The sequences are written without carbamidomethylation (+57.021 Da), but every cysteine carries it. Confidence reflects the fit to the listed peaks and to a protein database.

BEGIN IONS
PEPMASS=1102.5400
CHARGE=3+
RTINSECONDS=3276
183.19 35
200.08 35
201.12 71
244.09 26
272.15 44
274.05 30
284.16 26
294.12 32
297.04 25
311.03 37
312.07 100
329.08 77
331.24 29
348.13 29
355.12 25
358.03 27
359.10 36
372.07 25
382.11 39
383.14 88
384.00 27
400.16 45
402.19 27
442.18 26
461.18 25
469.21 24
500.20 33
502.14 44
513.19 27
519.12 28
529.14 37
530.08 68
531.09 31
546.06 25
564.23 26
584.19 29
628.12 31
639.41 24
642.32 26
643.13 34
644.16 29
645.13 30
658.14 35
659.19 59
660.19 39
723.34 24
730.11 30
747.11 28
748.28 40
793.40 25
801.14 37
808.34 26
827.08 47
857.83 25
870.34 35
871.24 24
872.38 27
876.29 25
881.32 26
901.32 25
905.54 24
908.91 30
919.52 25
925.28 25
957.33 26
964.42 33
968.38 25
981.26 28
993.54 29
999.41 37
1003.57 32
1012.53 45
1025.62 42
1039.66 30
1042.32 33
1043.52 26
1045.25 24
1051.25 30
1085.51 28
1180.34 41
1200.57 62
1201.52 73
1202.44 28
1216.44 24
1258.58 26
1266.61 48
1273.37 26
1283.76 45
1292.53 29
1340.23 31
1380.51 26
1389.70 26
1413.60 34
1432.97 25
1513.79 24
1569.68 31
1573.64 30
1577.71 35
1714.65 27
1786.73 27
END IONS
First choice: QAEAFLNNQEYVLAHTEM[Oxidation]PTTLEGAEAAIK - 70%; alternatively QAEAFLNNQEYVLAHTEMP[Oxidation]TTLEGAEAAIK - 5%; alternatively another sequence or form - 25%
The fragments leave the site open.
Matched peaks for the leading candidate:
ion	m/z
b2	200.08
b5(2+)	274.05
b3-H2O	311.03
b3-NH3	312.07
b3	329.08
y3	331.24
b4-H2O	382.11
b4-NH3	383.14
b4-NH3 isotope	384.00
b4	400.16
y4	402.19
y5-H2O	513.19
b5-H2O	529.14
y6-H2O	584.19
y7-NH3 or b6-H2O	642.32
y7	659.19
y16(2+)	857.83
b8-H2O	870.34
b8-H2O isotope	871.24
y9	901.32
y19(2+)	999.41
y11-H2O	1085.51
y12	1200.57
y23(2+)	1266.61
y25(2+)	1380.51
y15	1577.71
y16	1714.65

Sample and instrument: Species sampled: Homo sapiens. Sample conditions: material: post-mortem brain tissue. The digestion used trypsin. Instrument: Orbitrap Fusion Lumos, HCD. MS2 resolution: low (0.5 m/z tolerance).